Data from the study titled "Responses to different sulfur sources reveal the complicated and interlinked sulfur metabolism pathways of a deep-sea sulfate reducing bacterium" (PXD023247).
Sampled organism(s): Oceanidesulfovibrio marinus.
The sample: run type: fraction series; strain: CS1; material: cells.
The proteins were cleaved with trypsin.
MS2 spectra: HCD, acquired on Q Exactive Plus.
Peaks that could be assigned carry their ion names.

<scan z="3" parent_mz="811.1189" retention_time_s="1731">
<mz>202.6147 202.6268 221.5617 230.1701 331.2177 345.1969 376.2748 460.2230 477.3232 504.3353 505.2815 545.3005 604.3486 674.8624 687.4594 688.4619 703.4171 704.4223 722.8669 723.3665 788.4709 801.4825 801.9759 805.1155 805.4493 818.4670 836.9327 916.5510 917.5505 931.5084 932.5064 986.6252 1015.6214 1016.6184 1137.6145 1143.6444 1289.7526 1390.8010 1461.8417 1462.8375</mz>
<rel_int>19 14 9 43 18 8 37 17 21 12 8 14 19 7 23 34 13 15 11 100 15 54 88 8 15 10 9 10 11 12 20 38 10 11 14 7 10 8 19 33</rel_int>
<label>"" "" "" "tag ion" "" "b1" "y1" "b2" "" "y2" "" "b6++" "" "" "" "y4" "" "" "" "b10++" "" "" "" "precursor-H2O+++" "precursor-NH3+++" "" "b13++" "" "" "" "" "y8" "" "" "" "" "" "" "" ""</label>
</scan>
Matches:
  (+229.16)-DDASNK(+229.16)PSGDGVAAALQK(+229.16) (0.90)
Chemical formula: C95[13C]12H178N25[15N]3O35
Calculated mass: 2430.3323 Da
Error: +1.1 ppm
Intensity explained: 40%
Bonds covered: 8 of 17
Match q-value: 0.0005
Precursor neutral mass: 2430.335 Da
Residues whose order the peaks leave open: A3-K6, P7-D10, G11-A13, A15-L16